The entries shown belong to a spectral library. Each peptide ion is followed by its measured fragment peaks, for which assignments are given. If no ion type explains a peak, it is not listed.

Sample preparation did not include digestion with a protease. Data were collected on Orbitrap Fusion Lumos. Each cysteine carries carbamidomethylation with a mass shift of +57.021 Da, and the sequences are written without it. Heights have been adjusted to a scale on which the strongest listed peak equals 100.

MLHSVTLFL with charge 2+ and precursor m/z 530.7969
<peaks>
120.081	100 <Imm-F>
764.410	63 <b(7)-H2O>
651.327	48 <b(6)-H2O>
782.421	43 <b(7)>
669.338	39 <b(6)>
279.170	38 <y(2)>
132.102	27 <y(1)>
929.489	16 <b(8)>
550.279	15 <b(5)-H2O>
382.189	15 <b(3)>
568.289	12 <b(5)>
754.428	11 <a(7)>
469.221	11 <b(4)>
911.479	10 <b(8)-H2O>
901.495	8 <a(8)>
110.071	6 <Imm-H>
540.295	4 <a(5)>
451.211	4 <b(4)-H2O>
261.159	3 <y(2)-H2O>
641.342	2 <a(6)>
425.213	2 <HSVT internal>
</peaks>
Est. probability: 99%

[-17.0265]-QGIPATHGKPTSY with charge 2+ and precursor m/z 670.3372
<peaks>
1339.659	100 <precursor>
1058.523	97 <y(10)>
890.434	26 <y(8)>
789.385	21 <y(7)>
467.212	21 <y(4)>
873.455	19 <b(9)>
652.327	18 <y(6)>
1040.509	18 <y(10)-H2O>
961.470	15 <y(9)>
592.318	10 <PATHGK internal>
379.195	10 <b(4)>
269.112	10 <y(2)>
1071.553	9 <b(11)>
270.144	8 <PAT internal>
323.181	7 <HGK internal>
254.149	6 <a(3)>
688.338	6 <b(7)>
395.196	5 <y(7)++>
199.107	4 <PT internal>
182.081	4 <y(1)>
424.229	4 <THGK internal>
169.097	4 <PA internal>
745.362	4 <b(8)>
1158.583	4 <b(12)>
450.233	4 <b(5)>
595.307	3 <y(5)>
551.281	3 <b(6)>
110.071	3 <Imm-H>
407.201	3 <PATH internal>
872.421	3 <y(8)-H2O>
252.133	3 <PAT-H2O internal>
136.075	3 <Imm-Y>
141.102	3 <PA-CO internal>
351.201	2 <a(4)>
239.113	2 <TH internal>
1053.543	2 <b(11)-H2O>
268.128	2 <PTS-H2O internal>
660.345	2 <a(7)>
171.112	2 <GI internal>
449.202	2 <y(4)-H2O>
195.087	2 <HG internal>
855.443	2 <b(9)-H2O>
370.160	2 <y(3)>
464.225	2 <PATHG internal>
771.375	1 <y(7)-H2O>
634.321	1 <y(6)-H2O>
181.096	1 <PT-H2O internal>
286.138	1 <PTS internal>
943.467	1 <y(9)-H2O>
251.101	1 <y(2)-H2O>
189.086	1 <TS internal>
211.118	1 <TH-CO internal>
</peaks>
Est. probability: 99%

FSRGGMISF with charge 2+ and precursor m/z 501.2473
<peaks>
721.379	100 <a(7)>
749.374	72 <b(7)>
636.290	59 <b(6)>
836.406	52 <b(8)>
166.086	47 <y(1)>
253.117	44 <y(2)>
120.081	29 <Imm-F>
608.295	23 <a(6)>
808.411	20 <a(8)>
818.395	18 <b(8)-H2O>
207.112	10 <a(2)>
235.107	5 <b(2)>
854.418	5 <y(8)>
201.123	3 <IS internal>
505.250	3 <b(5)>
391.208	3 <b(3)>
767.384	2 <y(7)>
173.128	1 <IS-CO internal>
619.265	1 <b(6)-NH3>
</peaks>
Est. probability: 99%

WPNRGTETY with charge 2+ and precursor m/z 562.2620
<peaks>
937.435	100 <y(8)>
159.091	24 <Imm-W>
824.367	16 <b(7)-NH3>
840.388	16 <y(7)>
925.419	15 <b(8)-NH3>
182.081	14 <y(1)>
1123.517	10 <precursor>
283.128	9 <y(2)>
136.076	8 <Imm-Y>
942.439	7 <b(8)>
919.425	7 <y(8)-H2O>
655.314	6 <PNRGTE internal>
920.416	3 <y(8)-NH3>
914.448	3 <a(8)>
712.354	3 <b(6)>
695.324	3 <b(6)-NH3>
924.429	2 <b(8)-H2O>
726.340	2 <y(6)>
471.723	1 <b(8)++>
348.166	1 <b(6)-NH3++>
256.144	1 <a(2)>
553.259	1 <precursor-H2O++>
</peaks>
Est. probability: 99%

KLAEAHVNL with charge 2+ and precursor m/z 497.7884
<peaks>
650.359	100 <b(6)>
994.562	73 <precursor>
753.386	64 <y(7)>
866.470	48 <y(8)>
749.429	46 <b(7)>
432.238	29 <b(8)++>
622.362	22 <a(6)>
246.144	20 <y(2)>
736.361	19 <y(7)-NH3>
633.335	18 <b(6)-NH3>
110.071	18 <Imm-H>
229.117	13 <y(2)-NH3>
409.182	13 <AEAH internal>
735.372	13 <y(7)-H2O>
553.310	11 <y(5)>
482.271	8 <y(4)>
423.724	8 <b(8)-NH3++>
721.435	8 <a(7)>
513.303	8 <b(5)>
132.102	7 <y(1)>
242.185	6 <b(2)>
214.118	6 <VN internal>
682.349	6 <y(6)>
237.133	6 <HV internal>
849.444	5 <y(8)-NH3>
732.399	5 <b(7)-NH3>
101.107	4 <a(1)>
224.175	4 <b(2)-H2O>
731.412	4 <b(7)-H2O>
338.144	4 <EAH internal>
308.170	4 <AHV internal>
228.134	3 <y(2)-H2O>
437.210	3 <EAHV internal>
186.123	3 <VN-CO internal>
422.214	3 <AHVN internal>
209.102	3 <AH internal>
</peaks>
Est. probability: 99%

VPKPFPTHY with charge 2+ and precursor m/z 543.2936
<peaks>
1085.576	100 <precursor>
761.359	96 <y(6)>
889.454	46 <y(7)>
986.507	35 <y(8)>
182.081	27 <y(1)>
517.239	27 <y(4)>
136.075	21 <Imm-Y>
319.139	10 <y(2)>
110.071	10 <Imm-H>
169.133	9 <a(2)>
197.128	8 <b(2)>
325.222	7 <b(3)>
664.311	6 <y(5)>
743.348	6 <y(6)-H2O>
120.080	6 <Imm-F>
381.182	6 <y(6)++>
452.754	5 <b(8)++>
101.107	2 <Imm-K>
</peaks>
Est. probability: 99%